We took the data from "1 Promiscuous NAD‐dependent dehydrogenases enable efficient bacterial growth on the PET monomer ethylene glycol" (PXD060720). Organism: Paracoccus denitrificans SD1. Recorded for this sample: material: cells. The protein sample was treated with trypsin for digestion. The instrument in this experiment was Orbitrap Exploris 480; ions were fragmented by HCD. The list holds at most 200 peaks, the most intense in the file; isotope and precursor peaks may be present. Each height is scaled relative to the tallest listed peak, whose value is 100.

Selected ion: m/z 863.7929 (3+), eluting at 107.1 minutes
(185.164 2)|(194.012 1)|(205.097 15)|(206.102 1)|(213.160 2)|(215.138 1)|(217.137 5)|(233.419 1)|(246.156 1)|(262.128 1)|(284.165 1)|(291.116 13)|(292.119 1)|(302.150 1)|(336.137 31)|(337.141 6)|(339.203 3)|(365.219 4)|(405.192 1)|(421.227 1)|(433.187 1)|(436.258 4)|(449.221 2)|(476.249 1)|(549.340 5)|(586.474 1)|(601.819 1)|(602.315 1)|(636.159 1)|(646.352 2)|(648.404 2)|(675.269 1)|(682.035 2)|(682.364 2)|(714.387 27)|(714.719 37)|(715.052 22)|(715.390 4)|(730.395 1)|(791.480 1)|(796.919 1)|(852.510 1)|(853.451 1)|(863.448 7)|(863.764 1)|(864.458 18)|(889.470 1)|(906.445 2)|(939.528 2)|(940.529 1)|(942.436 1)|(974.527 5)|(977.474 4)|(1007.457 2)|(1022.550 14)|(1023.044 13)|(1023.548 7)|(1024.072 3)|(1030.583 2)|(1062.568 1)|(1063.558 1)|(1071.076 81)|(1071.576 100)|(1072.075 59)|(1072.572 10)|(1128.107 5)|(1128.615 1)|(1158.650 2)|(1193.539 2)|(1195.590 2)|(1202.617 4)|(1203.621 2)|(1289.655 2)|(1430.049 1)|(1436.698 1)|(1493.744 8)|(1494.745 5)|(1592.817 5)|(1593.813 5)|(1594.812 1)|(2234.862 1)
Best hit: GFMLPPGLAIVGFSPKAMEAVETAR
How sure: secure
Modified residues: none
Monoisotopic mass: 2588.3495 Da
Precursor mass error: +2.8 ppm
Matched intensity: 68%
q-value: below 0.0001
Protein: L-aspartate--glyoxylate aminotransferase (bhcA, A1B8Z3)
Location: 197-221
Neutral mass: 2588.357 Da
Ion assignments: 246.16 (y2); 476.25 (y4); 646.35 (y6); 906.45 (y8); 977.47 (y9); 1202.62 (y11); 601.82 (y11++); 1289.66 (y12); 1493.74 (y14); 1592.82 (y15); 796.92 (y15++); 853.45 (y16++); 1022.55 (y20++); 1071.08 (y21++); 205.10 (b2); 336.14 (b3); 449.22 (b4); 1062.57 (y21-NH3++); 421.23 (a4); 185.16 (internal-IV-CO); 213.16 (internal-IV); 339.20 (internal-PGLA); 365.22 (internal-LPPG); 436.26 (internal-PPGLA); 549.34 (internal-PPGLAI); 206.10 (b2 isotope); 337.14 (b3 isotope); 1023.04 (y20++ isotope); 1023.55 (y20++ 2nd isotope); 1071.58 (y21++ isotope); 1072.08 (y21++ 2nd isotope); 1072.57 (y21++ 3rd isotope); 1203.62 (y11 isotope); 1494.75 (y14 isotope); 1593.81 (y15 isotope); 1594.81 (y15 2nd isotope)